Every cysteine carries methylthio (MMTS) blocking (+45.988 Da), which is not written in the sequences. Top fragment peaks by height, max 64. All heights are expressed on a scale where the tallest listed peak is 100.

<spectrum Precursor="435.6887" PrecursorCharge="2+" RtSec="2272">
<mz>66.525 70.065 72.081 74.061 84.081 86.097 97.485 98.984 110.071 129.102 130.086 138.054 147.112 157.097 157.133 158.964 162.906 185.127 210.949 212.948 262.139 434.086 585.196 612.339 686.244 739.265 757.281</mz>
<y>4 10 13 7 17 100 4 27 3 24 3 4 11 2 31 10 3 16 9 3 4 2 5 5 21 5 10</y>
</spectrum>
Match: LATCSSDK
How sure: 0.99
Also possible: none
Modified residues: only the fixed ones
Formula: C33H59N9O14S2
Matched intensity: 72%
Backbone bonds with an ion: 5 of 7
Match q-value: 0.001
From protein: Protein transport protein SEC13 (SEC13, Q04491)
Residues: 24-31
Protein's organism: Saccharomyces cerevisiae
Observed mass: 869.363 Da
Order not shown by the fragments: C4-S6
Labelled peaks: [(147.112, "y1"), (262.139, "y2"), (585.196, "y5"), (686.244, "y6"), (757.281, "y7"), (185.127, "b2"), (129.102, "y1-H2O"), (130.086, "y1-NH3"), (739.265, "y7-H2O"), (157.133, "a2"), (74.061, "immonium T"), (84.081, "immonium K-NH3"), (86.097, "immonium L/I")]

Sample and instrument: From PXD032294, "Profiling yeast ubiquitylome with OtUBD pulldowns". Sample: Saccharomyces cerevisiae. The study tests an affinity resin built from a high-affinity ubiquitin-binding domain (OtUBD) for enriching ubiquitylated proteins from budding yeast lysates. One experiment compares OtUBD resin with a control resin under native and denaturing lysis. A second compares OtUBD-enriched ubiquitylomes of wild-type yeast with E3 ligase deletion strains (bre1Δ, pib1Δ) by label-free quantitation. Recorded for this sample: material: whole cell lysate, affinity pulldown eluate; medium: YPD; time: mid-exponential phase. Proteolysis was carried out with trypsin. Acquired on Q Exactive.